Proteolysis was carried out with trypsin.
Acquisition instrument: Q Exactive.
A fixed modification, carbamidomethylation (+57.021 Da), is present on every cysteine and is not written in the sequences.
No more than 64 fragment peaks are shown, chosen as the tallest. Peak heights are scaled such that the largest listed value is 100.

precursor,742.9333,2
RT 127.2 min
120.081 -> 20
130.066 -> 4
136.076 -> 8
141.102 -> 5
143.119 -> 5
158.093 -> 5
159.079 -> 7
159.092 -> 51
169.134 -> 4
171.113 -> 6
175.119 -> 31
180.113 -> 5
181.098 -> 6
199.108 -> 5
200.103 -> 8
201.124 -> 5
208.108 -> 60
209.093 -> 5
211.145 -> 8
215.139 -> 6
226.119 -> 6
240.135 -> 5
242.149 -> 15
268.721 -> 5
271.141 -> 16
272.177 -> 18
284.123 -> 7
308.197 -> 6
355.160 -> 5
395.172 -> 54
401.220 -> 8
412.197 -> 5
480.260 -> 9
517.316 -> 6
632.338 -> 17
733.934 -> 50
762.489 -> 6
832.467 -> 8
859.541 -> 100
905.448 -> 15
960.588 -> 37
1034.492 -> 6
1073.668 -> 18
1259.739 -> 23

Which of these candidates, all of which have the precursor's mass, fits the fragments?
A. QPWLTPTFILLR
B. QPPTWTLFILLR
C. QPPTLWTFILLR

Candidate A.

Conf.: confident
Assigned peaks:
  175.12 y1
  762.49 y6
  859.54 y7
  960.59 y8
  1073.67 y9
  1259.74 y10
  226.12 b2
  412.20 b3
  158.09 y1-17
  208.11 b2-18
  209.09 b2-17
  395.17 b3-17
  733.93 p-18(2+)
  171.11 internal TP-28
  181.10 internal TP-18
  199.11 internal TP
  215.14 internal LT
  401.22 internal WLT
  120.08 F immonium
  159.09 W immonium
Probably mixed in: AAGALPPLYPGALECLDALASR (3+, m/z 742.72): b3 200.10, b4 271.14, y6 632.34, y8 905.45, y9 1034.49